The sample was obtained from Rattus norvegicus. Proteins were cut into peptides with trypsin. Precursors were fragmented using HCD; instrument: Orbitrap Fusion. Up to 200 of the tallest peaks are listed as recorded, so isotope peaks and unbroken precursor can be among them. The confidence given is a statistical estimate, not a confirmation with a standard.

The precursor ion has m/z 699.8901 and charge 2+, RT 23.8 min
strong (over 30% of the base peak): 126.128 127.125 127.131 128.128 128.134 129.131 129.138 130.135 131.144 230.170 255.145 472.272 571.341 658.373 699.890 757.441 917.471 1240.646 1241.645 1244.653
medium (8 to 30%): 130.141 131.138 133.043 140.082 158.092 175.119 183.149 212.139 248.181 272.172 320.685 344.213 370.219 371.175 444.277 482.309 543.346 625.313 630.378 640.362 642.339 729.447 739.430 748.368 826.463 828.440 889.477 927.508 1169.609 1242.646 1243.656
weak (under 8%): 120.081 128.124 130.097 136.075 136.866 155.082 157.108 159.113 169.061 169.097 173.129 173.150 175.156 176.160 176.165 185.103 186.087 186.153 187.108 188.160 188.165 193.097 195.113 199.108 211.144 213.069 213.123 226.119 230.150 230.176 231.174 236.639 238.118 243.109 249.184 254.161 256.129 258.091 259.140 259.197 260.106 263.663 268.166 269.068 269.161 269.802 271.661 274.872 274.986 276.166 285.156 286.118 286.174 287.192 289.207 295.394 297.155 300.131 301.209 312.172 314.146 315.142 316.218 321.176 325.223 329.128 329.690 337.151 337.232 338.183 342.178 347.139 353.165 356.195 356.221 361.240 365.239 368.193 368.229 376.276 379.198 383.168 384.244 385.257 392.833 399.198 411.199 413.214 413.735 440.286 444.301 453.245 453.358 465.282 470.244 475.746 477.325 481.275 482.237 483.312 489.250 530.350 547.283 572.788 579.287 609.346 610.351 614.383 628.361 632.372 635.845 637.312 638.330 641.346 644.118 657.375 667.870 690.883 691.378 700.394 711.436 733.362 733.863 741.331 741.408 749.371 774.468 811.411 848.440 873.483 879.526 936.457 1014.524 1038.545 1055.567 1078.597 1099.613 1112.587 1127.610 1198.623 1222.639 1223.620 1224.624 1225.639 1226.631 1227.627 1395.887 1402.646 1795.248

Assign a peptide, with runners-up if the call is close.
(+229.16)-GGQVSVC(+57.02)PLPR 99%

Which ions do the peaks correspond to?
126.128 [reporter], 127.125 [reporter], 127.131 [reporter], 128.124 [reporter], 128.128 [reporter], 128.134 [reporter], 129.131 [reporter], 129.138 [reporter], 130.135 [reporter], 130.141 [reporter], 131.138 [reporter], 131.144 [reporter], 133.043 [C(cam) immonium], 157.108 [y1-H2O], 158.092 [y1-NH3], 159.113 [VS-CO internal], 169.097 [VS-H2O internal], 175.119 [y1], 183.149 [PL-CO internal], 186.087 [GQ internal], 187.108 [VS internal], 211.144 [PL internal], 230.170 [whole tag], 231.174 [whole tag iso1], 254.161 [y2-H2O], 255.145 [y2-NH3], 258.091 [C(+57.02)P internal], 259.197 [a1], 260.106 [VC(+57.02) internal], 268.166 [VSV-H2O internal], 272.172 [y2], 285.156 [GQV internal], 286.174 [VSV internal], 287.192 [b1], 316.218 [a2], 329.128 [SVC(+57.02)-H2O internal], 344.213 [b2], 347.139 [SVC(+57.02) internal], 368.229 [y3-NH3], 371.175 [C(+57.02)PL internal], 385.257 [y3], 444.277 [a3], 465.282 [y4-NH3], 470.244 [VC(+57.02)PL internal], 472.272 [b3], 482.309 [y4], 483.312 [y4 iso1], 543.346 [a4], 571.341 [b4], 625.313 [y5-NH3], 630.378 [a5], 640.362 [b5-H2O], 641.346 [b5-NH3], 642.339 [y5], 658.373 [b5], 690.883 [precursor-H2O++], 691.378 [precursor-NH3++], 699.890 [precursor++], 700.394 [precursor++ iso1], 729.447 [a6], 739.430 [b6-H2O], 741.408 [y6], 757.441 [b6], 811.411 [y7-NH3], 828.440 [y7], 889.477 [a7], 917.471 [b7], 927.508 [y8], 1014.524 [b8], 1038.545 [y9-NH3], 1055.567 [y9], 1099.613 [a9], 1112.587 [y10], 1127.610 [b9]

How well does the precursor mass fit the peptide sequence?
m/z (calc) = 699.8899; error = +0.3 ppm.